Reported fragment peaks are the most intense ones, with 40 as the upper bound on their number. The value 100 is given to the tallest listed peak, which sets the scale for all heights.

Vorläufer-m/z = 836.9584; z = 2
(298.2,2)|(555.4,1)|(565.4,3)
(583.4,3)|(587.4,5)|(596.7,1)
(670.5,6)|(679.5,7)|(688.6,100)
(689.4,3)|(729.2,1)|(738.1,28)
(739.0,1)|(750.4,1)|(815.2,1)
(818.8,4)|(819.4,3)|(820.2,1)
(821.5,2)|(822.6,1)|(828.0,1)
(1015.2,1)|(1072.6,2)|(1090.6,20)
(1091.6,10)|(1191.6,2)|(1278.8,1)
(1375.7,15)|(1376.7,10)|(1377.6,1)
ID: VVVPSTPGDAYWLLR, probability 99%
Intensity explained: 88% | Cleavages seen: 6 of 14 | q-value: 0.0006 | Protein: 3-methyl-2-oxobutanoate dehydrogenase subunit beta (bkdB, P9WIS1) | Observed mass: 1671.902 Da
Peaks accounted for: 587.4 y4; 750.4 y5; 821.5 y6; 1090.6 y9; 1375.7 y12; 688.6 y12 2+; 738.1 y13 2+; 298.2 b3; 583.4 b6; 1072.6 y9-H2O; 679.5 y12-H2O 2+; 565.4 b6-H2O; 822.6 y6 iso1; 1091.6 y9 iso1; 1376.7 y12 iso1

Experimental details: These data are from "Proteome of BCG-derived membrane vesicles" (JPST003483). Species sampled: Mycobacterium tuberculosis variant bovis BCG. Recorded for this sample: strain: BCG; material: membrane vesicles; extract: SDS-PAGE in-gel tryptic digest. Digest: trypsin. Mass spectrometer used: LTQ Orbitrap Velos Pro. Low-resolution MS/MS; allow 0.5 m/z on fragment masses.